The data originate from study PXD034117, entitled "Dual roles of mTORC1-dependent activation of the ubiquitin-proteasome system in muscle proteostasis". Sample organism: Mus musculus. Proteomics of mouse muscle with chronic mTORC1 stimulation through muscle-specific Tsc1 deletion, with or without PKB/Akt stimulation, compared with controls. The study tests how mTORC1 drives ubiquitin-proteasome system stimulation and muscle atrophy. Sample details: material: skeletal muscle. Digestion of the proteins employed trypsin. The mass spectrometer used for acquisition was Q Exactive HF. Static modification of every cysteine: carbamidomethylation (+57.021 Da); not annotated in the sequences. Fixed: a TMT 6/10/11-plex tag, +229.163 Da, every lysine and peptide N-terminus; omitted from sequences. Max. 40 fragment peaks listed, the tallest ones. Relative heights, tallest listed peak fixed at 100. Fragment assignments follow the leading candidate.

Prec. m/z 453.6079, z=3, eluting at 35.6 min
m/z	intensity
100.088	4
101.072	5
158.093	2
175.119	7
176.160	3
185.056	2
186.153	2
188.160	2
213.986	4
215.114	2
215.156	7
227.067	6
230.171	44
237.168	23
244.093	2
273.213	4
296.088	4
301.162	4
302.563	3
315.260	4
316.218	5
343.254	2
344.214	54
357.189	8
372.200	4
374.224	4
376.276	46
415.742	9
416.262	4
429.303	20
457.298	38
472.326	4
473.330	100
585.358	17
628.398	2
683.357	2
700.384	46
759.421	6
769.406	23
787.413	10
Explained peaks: {"376.276": "y(1) +K", "473.330": "y(2) +P", "237.168": "y(2)^2", "344.214": "b(1) +N", "457.298": "b(2) +I", "585.358": "b(3) +Q", "700.384": "b(4) +D", "787.413": "b(5) +S", "683.357": "b(4)-NH3", "769.406": "b(5)-H2O", "316.218": "a(1)", "429.303": "a(2)", "759.421": "a(5)", "244.093": "QD internal", "101.072": "immonium Q", "230.171": "tag ion"}
Peptide call: NIQDSVPK (near certain)
Modifications: only the fixed ones
Chemical formula: C54[13C]8H105N13[15N]2O18
Calculated mass: 1357.7971 Da
Error: +3.5 ppm
Intensity explained: 82%
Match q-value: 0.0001
Residues the ladder does not order: none